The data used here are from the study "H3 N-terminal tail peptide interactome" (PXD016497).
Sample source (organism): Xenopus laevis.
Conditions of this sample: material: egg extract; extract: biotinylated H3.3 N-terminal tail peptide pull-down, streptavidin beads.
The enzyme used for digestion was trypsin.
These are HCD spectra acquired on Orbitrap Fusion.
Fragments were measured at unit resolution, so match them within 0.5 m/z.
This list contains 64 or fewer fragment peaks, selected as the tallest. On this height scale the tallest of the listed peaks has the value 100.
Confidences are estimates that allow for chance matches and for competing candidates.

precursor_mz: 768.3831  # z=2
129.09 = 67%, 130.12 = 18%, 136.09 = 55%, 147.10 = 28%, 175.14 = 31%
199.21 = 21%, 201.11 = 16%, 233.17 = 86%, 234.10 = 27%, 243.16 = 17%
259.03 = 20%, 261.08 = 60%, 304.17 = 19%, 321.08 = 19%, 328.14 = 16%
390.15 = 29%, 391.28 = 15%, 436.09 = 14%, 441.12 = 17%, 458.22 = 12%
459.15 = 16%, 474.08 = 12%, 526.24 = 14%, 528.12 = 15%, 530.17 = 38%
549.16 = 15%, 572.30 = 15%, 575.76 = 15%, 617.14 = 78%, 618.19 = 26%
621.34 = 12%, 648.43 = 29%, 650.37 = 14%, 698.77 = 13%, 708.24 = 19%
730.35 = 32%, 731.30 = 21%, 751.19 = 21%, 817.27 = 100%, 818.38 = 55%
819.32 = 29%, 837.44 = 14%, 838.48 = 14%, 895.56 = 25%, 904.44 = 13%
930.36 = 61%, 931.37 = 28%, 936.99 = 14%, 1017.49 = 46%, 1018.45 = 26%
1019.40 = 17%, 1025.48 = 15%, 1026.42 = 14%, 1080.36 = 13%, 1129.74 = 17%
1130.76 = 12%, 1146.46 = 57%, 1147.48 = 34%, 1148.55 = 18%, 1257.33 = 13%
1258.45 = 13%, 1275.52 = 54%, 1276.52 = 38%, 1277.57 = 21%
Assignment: FLEESLSLSPEER
Reliability: 99%
Modifications: none; Theoretical neutral mass: 1534.7515 Da; Share of listed intensity explained: 52%; Backbone bonds with an ion: 10 of 12; Protein match: Ubiquitin carboxyl-terminal hydrolase (uchl3.L, Q5XHE2); Taxon: Xenopus laevis; Precursor neutral mass: 1534.752 Da; Order not fixed by the main ion series: F1-L2, P10-E11
Fragment ions: y_1 +R = 175.14; y_2 +E = 304.17; y_4 +PE = 530.17; y_5 +S = 617.14; y_6 +L = 730.35; y_7 +S = 817.27; y_8 +L = 930.36; y_9 +S = 1017.49; y_10 +E = 1146.46; y_11 +E = 1275.52; b_2 +FL = 261.08; b_3 +E = 390.15; b_2-H2O = 243.16; a_2 = 233.17; y_5 isotope = 618.19; y_7 isotope = 818.38; y_8 isotope = 931.37; y_9 isotope = 1018.45; y_10 isotope = 1147.48; y_11 isotope = 1276.52